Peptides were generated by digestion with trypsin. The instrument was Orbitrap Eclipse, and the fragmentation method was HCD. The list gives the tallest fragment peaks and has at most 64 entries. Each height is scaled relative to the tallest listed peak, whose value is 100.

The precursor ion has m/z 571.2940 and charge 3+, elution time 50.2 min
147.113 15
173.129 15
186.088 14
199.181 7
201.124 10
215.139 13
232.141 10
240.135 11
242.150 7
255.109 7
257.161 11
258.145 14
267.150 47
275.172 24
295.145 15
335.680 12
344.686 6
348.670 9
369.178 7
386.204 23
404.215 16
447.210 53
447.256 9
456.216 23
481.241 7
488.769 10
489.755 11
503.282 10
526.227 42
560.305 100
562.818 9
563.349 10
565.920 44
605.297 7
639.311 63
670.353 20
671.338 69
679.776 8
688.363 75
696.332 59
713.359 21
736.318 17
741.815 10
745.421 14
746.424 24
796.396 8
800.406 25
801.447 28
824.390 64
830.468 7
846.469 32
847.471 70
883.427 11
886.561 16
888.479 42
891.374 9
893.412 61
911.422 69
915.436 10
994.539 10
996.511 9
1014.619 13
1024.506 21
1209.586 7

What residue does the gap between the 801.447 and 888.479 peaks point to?
Peak-to-peak difference 87.032; matches serine (S), residue mass 87.032.

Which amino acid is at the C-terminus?
Lysine [K].

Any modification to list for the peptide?
Yes. To be listed: cyclisation to pyroglutamate on the N-terminus.

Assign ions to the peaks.
* 147.11 = y1+
* 275.17 = y2+
* 404.22 = y3+
* 503.28 = y4+
* 560.31 = y5+
* 688.36 = y6+
* 344.69 = y6++
* 801.45 = y7+
* 888.48 = y8+
* 526.23 = b4+
* 639.31 = b5+
* 696.33 = b6+
* 348.67 = b6++
* 824.39 = b7+
* 911.42 = b8+
* 456.22 = b8++
* 1024.51 = b9+
* 1209.59 = b11+
* 605.30 = b11++
* 257.16 = y2-H2O+
* 258.15 = y2-NH3+
* 386.20 = y3-H2O+
* 670.35 = y6-H2O+
* 671.34 = y6-NH3+
* 335.68 = y6-H2O++
* 893.41 = b8-H2O+
* 447.21 = b8-H2O++
* 796.40 = a7+
* 883.43 = a8+
* 996.51 = a9+
* 173.13 = int. SL-CO
* 186.09 = int. GQ
* 201.12 = int. SL
* 242.15 = int. LQ

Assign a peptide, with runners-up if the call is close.
(pyro)-QREELGQSLQGVEQK (prob. 99%)

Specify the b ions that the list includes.
b4, b5, b6, b7, b8, b9 and b11.

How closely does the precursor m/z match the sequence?
From the calculated m/z, 571.2918, an error of +3.8 ppm follows.

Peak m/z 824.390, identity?
The ion at m/z 824.390 is b7+, corresponding to the first 7 residues (QREELGQ), charge 1+.